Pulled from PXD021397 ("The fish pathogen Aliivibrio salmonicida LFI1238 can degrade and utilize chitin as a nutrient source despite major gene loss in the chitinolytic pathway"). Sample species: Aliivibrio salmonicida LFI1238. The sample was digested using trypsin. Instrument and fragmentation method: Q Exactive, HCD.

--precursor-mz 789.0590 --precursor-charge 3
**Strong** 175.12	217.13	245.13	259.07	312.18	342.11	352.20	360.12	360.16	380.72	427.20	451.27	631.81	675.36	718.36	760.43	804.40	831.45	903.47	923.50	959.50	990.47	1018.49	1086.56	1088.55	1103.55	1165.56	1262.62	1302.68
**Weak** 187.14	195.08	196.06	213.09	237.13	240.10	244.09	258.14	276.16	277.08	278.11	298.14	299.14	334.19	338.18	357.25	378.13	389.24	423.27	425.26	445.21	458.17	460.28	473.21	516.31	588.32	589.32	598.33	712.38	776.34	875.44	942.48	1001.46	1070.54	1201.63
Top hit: ITHVFNYDIPFDVESYIHR
Confidence: secure
Other contenders: none close
PTMs: none
Chemical formula: C111H157N27O31
Theoretical neutral mass: 2364.1539 Da
Precursor error: +0.5 ppm
Explained intensity: 54%
Bond coverage: 16 of 18
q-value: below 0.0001
Source protein: ATP-dependent RNA helicase DeaD (deaD, B6ER63)
Position in protein: 314-332
Order not fixed by the main ion series: I1-H3
Identified fragments: 175.12 = y1, 187.14 = a2, 217.13 = b4-H2O++, 237.13 = int(HV), 245.13 = int(PF), 278.11 = int(NY), 312.18 = y2, 334.19 = b3-H2O, 338.18 = y5++, 352.20 = b3, 360.16 = int(PFD), 423.27 = a4, 425.26 = y3, 451.27 = b4, 588.32 = y4, 598.33 = b5, 631.81 = y10++, 675.36 = y5, 712.38 = b6, 804.40 = y6, 875.44 = b7, 903.47 = y7, 990.47 = b8, 1018.49 = y8, 1103.55 = b9, 1165.56 = y9, 1262.62 = y10